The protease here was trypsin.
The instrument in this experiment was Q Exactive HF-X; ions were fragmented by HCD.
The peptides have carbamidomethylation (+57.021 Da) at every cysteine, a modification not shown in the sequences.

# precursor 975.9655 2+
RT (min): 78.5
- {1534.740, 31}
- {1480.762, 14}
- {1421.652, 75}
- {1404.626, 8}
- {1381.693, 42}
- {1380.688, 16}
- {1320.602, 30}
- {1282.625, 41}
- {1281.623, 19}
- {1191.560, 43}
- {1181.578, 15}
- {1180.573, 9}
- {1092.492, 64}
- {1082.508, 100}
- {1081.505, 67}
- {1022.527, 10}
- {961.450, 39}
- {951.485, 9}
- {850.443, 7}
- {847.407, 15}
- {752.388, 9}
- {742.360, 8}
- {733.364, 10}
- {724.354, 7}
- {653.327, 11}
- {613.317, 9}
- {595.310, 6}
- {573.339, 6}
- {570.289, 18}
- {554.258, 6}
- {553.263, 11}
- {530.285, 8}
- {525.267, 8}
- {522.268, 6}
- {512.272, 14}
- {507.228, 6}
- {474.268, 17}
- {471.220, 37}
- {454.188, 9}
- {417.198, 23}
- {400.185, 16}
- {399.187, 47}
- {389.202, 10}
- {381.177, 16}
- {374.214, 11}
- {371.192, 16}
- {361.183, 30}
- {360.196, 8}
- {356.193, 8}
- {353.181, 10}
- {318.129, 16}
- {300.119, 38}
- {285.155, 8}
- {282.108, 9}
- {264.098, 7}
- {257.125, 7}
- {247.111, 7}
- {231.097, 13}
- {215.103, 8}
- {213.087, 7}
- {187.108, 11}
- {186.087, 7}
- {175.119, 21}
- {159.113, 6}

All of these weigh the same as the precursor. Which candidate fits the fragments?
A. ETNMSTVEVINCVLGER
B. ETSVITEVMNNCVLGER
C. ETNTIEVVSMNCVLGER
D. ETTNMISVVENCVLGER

(B)

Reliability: 0.99
Ions assigned:
1421.652	y12
1092.492	y9
399.187	b4-18
1191.560	y10
961.450	y8
300.119	b3-18
1534.740	y13
361.183	y3
1320.602	y11
417.198	b4
175.119	y1
474.268	y4
318.129	b3
847.407	y7
512.272	b5-18
231.097	b2
187.108	internal SV
733.364	y6
389.202	a4
613.317	b6-18
530.285	b5
742.360	b7-18
1404.626	y12-17
213.087	b2-18
573.339	y5
159.113	internal SV-28
Further peaks fit a co-eluting peptide: DVANAVVTVPAYFNDAQR/2 at m/z 975.49, with b2 215.103, y3 374.214, b4 400.185, b5 471.220, b6 570.289, y9 1081.505, y10 1180.573, y11 1281.623, y12 1380.688